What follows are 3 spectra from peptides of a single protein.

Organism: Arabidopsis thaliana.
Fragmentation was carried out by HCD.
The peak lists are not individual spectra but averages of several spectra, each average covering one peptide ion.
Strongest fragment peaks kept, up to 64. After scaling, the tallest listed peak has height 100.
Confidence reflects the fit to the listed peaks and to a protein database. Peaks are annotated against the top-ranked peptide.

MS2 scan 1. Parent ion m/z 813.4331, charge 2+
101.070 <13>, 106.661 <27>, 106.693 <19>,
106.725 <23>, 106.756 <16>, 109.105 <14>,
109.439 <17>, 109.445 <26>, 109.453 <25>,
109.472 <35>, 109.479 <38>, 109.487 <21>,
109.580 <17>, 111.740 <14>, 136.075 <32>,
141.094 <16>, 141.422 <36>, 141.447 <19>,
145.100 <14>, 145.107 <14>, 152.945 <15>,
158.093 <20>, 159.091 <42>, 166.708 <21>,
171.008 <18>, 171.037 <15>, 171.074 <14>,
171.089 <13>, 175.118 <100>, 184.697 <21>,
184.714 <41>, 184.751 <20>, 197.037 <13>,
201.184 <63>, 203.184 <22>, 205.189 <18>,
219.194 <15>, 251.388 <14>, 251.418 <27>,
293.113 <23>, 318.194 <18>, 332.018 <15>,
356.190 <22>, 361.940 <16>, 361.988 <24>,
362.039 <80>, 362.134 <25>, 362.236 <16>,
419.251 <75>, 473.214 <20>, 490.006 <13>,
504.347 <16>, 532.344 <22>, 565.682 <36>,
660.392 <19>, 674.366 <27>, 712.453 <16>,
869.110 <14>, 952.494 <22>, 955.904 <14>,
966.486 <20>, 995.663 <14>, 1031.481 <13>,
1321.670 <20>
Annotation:
- 175.12: y1
- 674.37: y5
- 966.49: y7
- 419.25: b1
- 532.34: b2
- 660.39: b3
- 952.49: b5
- 158.09: y1-17
- 473.21: y3-17
- 504.35: a2
- 101.07: imm Q
- 136.08: imm Y
- 159.09: imm W
Putative peptide: (itraq8)-NIQYELAWER (99%)

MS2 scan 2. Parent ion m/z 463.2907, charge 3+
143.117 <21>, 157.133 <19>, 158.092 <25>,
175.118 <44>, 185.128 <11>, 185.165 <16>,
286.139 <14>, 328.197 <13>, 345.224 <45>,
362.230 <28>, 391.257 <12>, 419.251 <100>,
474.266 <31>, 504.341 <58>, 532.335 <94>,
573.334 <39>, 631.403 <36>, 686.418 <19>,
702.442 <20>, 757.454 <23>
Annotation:
- 175.12: y1
- 345.22: y3
- 474.27: y4
- 573.33: y5
- 686.42: y6
- 757.45: y7
- 362.23: b1
- 419.25: b2
- 532.34: b3
- 631.40: b4
- 702.44: b5
- 158.09: y1-17
- 328.20: y3-17
- 391.26: a2
- 504.34: a3
- 157.13: internal AL-28
- 185.13: internal AL
- 286.14: internal VEG
Putative peptide: (itraq8)-GGLVALVEGLR (99%)

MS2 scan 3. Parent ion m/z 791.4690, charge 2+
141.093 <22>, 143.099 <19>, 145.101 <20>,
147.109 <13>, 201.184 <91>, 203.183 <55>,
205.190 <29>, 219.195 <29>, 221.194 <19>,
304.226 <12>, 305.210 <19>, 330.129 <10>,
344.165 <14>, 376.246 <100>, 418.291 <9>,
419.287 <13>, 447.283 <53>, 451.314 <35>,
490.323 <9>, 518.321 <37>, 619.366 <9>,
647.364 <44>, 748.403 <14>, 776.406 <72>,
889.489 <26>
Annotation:
- 451.31: y1
- 376.25: b1
- 447.28: b2
- 518.32: b3
- 647.36: b4
- 776.41: b5
- 889.49: b6
- 419.29: a2
- 490.32: a3
- 619.37: a4
- 748.40: a5
- 330.13: internal AEE
- 305.21: intact tag
Putative peptide: (itraq8)-AAAEELLEK(itraq8) (99%)

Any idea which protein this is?
Small ribosomal subunit protein bS1c (RPS1, Q93VC7).

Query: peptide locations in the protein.
NIQYELAWER (170-179), GGLVALVEGLR (200-210), AAAEELLEK (222-230).

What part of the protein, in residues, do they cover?
The covered part amounts to 30 of 416 residues (7%).